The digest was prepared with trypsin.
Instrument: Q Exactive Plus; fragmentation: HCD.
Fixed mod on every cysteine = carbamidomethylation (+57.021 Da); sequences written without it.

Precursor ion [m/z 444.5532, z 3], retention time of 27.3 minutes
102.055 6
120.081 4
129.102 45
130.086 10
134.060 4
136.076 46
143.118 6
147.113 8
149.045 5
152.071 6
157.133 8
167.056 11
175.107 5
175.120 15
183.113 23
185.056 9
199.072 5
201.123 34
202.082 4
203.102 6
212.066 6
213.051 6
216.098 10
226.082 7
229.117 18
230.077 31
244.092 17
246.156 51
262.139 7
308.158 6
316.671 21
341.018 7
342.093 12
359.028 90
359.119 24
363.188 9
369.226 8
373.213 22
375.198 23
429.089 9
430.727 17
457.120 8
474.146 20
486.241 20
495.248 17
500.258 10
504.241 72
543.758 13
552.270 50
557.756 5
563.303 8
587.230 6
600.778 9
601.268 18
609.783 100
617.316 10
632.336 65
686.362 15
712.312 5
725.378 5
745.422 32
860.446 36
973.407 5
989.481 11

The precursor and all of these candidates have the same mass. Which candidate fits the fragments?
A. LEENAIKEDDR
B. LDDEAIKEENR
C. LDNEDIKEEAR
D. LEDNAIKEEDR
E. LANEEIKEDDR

C

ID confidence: confident
Peak labels: Imm-E 102.055, y1 175.120, a2 201.123, internal DN-CO 202.082, internal NE-CO 216.098, internal NE-H2O 226.082, b2 229.117, internal DN 230.077, internal NE 244.092, y2 246.156, y5-NH3(2+) 308.158, y5(2+) 316.671, internal DNE 359.119, y6(2+) 373.213, y3 375.198, y7(2+) 430.727, internal DNED 474.146, y8-H2O(2+) 486.241, y8(2+) 495.248, y4 504.241, y9(2+) 552.270, b5 587.230, y10-H2O(2+) 600.778, y10-NH3(2+) 601.268, y10(2+) 609.783, y5 632.336, y6 745.422, y7 860.446, y8 989.481